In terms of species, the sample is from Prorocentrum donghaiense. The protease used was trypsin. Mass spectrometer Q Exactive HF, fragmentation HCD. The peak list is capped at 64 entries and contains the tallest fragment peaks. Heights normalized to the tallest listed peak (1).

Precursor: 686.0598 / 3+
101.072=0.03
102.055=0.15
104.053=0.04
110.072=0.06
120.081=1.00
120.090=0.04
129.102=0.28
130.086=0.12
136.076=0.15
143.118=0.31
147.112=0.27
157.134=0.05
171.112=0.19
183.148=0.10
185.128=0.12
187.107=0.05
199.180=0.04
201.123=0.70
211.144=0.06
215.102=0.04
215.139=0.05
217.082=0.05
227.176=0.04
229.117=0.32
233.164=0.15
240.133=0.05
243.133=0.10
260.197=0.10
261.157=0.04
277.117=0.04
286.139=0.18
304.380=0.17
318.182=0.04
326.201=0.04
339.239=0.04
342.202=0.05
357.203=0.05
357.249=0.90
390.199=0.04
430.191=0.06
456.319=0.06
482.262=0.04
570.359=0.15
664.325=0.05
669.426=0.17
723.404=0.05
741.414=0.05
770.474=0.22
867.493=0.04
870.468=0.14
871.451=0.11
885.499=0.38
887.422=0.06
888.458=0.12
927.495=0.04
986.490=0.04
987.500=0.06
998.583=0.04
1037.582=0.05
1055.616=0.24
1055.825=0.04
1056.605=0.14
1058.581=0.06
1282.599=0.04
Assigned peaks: y1 147.112; y2 260.197; y3 357.249; y4 456.319; y5 570.359; y6 669.426; y7 770.474; y8 885.499; y9 998.583; y10 1055.616; b6 741.414; b9 1058.581; y1-H2O 129.102; y1-NH3 130.086; y3-H2O 339.239; y8-H2O 867.493; y10-H2O 1037.582; b2-NH3 240.133; b2-H2O++ 120.081; b4-NH3 482.262; b6-H2O 723.404; b7-H2O 870.468; b7-NH3 871.451; a1 101.072; internal LG-CO 143.118; internal LG 171.112; internal PL-CO 183.148; internal LL-CO 199.180; internal TV 201.123; internal PL 211.144; internal EL-CO 215.139; internal DT 217.082; internal LL 227.176; internal LD 229.117; internal FL-CO 233.164; internal EL 243.133; internal FL 261.157; internal EF 277.117; internal GLD 286.139; internal FLG 318.182; internal LEF 390.199; internal DTVN 430.191; immonium E 102.055
Leading candidate: QKELLEFLGLDTVNVPLK (prob. 0.99)
Elemental formula: C95H158N22O28
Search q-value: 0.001
Observed mass: 2055.158 Da
Order taken from the database: Q1-E6, F7-L8